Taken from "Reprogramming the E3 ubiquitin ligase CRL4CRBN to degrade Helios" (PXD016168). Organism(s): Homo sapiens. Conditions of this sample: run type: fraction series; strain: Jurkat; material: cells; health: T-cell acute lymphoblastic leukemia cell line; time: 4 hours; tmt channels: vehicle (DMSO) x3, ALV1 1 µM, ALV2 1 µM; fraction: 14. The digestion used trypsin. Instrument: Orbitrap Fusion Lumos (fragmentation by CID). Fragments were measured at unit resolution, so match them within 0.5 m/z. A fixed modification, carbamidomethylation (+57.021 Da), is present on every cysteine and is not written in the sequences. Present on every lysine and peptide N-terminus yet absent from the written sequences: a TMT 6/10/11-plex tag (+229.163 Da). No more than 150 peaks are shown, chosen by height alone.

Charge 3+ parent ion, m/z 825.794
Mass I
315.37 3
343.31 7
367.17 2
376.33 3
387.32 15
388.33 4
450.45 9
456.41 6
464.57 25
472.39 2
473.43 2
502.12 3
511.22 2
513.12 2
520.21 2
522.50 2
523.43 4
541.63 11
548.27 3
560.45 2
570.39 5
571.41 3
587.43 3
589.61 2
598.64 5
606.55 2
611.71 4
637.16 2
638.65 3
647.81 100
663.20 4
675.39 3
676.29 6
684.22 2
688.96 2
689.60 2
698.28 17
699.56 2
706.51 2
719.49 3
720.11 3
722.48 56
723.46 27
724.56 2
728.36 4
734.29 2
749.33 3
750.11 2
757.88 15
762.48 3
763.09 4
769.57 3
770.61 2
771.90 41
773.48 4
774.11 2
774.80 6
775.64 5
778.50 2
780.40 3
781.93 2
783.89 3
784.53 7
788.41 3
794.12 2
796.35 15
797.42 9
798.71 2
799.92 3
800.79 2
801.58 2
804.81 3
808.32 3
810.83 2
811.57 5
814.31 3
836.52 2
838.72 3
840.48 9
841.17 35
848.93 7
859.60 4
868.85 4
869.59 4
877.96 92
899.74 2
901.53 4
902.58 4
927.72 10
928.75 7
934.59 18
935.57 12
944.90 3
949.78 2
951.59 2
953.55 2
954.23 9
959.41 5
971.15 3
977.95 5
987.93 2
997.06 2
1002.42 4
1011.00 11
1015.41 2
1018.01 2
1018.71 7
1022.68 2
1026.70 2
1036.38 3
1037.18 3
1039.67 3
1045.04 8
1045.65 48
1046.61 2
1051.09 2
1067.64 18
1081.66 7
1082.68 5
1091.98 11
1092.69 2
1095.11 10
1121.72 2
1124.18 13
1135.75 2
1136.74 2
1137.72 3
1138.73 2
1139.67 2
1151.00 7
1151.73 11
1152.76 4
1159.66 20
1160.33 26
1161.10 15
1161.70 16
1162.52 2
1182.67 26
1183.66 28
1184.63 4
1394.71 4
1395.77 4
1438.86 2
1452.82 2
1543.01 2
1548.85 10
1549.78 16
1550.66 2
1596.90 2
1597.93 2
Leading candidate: LINKPGPDTFPDYGDVLR [secure]
Modified residues: only the fixed ones
Protein match: Death domain-associated protein 6 (DAXX, Q9UER7)
Protein positions: 274-291
Species: Homo sapiens
Neutral mass: 2474.360 Da
Stretches of unproven order: P5-G6, P7-D8, T9-F10, P11-D12, Y13-D15, V16-R18
Assignments: 387.32 -> y_3, 722.48 -> y_6, 934.59 -> y_8, 1182.67 -> y_10, 1394.71 -> y_12, 1548.85 -> y_14, 1011.00 -> y_16^2, 343.31 -> b_1, 456.41 -> b_2, 570.39 -> b_3, 927.72 -> b_4, 464.57 -> b_4^2, 647.81 -> b_8^2, 771.90 -> b_10^2, 877.96 -> b_12^2, 1161.70 -> b_7-NH3, 315.37 -> a_1, 541.63 -> y_9^2 or b_6^2, 698.28 -> b_9^2 or y_12^2, 388.33 -> y_3 13C, 723.46 -> y_6 13C, 928.75 -> b_4 13C, 935.57 -> y_8 13C, 1162.52 -> b_7-NH3 13C, 1395.77 -> y_12 13C